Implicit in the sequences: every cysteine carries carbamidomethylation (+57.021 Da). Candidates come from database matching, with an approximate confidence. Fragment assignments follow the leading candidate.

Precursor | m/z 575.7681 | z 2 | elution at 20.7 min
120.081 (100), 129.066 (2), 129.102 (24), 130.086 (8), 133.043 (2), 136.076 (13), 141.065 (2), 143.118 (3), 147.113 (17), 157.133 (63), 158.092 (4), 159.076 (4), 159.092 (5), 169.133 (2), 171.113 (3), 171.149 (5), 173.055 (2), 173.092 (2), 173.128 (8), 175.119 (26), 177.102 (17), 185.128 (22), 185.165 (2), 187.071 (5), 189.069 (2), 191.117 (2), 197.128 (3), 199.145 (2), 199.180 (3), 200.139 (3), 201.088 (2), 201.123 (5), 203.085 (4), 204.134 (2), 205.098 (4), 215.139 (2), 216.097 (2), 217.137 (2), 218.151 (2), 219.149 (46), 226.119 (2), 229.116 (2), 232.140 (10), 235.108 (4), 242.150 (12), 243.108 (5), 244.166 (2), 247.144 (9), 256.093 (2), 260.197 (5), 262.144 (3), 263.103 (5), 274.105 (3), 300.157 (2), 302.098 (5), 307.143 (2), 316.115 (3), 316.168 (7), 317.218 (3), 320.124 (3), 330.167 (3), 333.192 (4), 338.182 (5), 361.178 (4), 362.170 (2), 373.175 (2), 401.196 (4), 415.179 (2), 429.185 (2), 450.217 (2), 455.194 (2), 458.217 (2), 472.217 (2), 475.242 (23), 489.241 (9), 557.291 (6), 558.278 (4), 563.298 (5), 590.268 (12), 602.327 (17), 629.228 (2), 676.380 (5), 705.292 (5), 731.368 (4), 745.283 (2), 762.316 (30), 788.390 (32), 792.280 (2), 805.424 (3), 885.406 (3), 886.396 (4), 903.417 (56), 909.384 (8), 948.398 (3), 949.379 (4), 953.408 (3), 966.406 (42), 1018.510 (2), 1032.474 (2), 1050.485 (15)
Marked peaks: 175.119 (y1 +R) | 338.182 (y2 +Y) | 475.242 (y3 +H) | 590.268 (y4 +D) | 705.292 (y5 +D) | 762.316 (y6 +G) | 909.384 (y7 +F) | 455.194 (y7++) | 966.406 (y8 +G) | 185.128 (b2 +AL) | 242.150 (b3 +G) | 158.092 (y1-NH3) | 458.217 (y3-NH3) | 745.283 (y6-NH3) | 948.398 (y8-H2O) | 949.379 (y8-NH3) | 157.133 (a2) | 143.118 (internal LG-CO) | 171.113 (internal LG) | 173.055 (internal GD) | 177.102 (internal GF-CO) | 205.098 (internal GF) | 320.124 (internal FGD) | 120.081 (imm F) | 136.076 (imm Y)
Matches:
1. ALGFGDDHYR, secure
Mods: none
Molecular formula: C51H71N15O16
Calculated monoisotopic mass: 1149.5203 Da
Matched intensity: 48%
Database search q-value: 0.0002

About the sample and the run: The peptides result from digestion with trypsin. Data were collected with HCD fragmentation on Q Exactive HF.